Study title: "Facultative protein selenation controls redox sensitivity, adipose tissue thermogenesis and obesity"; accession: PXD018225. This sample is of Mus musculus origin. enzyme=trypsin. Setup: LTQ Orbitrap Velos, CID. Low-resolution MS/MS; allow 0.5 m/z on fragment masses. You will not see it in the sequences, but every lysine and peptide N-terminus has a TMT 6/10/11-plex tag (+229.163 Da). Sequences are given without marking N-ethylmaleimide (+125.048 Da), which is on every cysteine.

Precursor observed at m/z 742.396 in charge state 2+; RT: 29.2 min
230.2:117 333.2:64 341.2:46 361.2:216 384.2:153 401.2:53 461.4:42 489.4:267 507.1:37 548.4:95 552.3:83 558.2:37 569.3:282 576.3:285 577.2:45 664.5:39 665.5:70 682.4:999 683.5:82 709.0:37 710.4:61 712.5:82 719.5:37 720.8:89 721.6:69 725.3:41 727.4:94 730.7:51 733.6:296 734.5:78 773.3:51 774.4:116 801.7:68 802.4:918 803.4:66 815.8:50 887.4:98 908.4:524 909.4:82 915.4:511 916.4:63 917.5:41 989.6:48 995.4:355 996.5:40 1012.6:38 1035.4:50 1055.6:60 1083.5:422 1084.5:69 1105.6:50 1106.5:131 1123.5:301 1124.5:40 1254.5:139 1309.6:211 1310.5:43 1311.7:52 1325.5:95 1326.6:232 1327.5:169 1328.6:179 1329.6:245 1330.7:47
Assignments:
333.2,a1
361.2,b1
384.2,y3-NH3
401.2,y3
461.4,a2
489.4,b2 or y9-H2O²⁺
548.4,a3
552.3,y5-NH3
558.2,b3-H2O
569.3,y5
576.3,b3
577.2,b3 M+1
682.4,y6
683.5,y6 M+1
733.6,prec-H2O²⁺
774.4,a5
802.4,b5
803.4,b5 M+1
887.4,a6
908.4,y8
909.4,y8 M+1
915.4,b6
916.4,b6 M+1
995.4,y9
996.5,y9 M+1
1012.6,b7
1083.5,b8
1084.5,b8 M+1
1105.6,y10-H2O
1106.5,y10-NH3
1123.5,y10
1124.5,y10 M+1
1309.6,b10
1310.5,b10 M+1
Candidates:
* MQSPELPAPER (prob. 99%)
Elemental formula: C61[13C]4H107N16[15N]O20S
Share of listed intensity explained: 74%
Bonds covered: 8 of 10
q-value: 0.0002
Organism: Mus musculus
Neutral mass: 1482.777 Da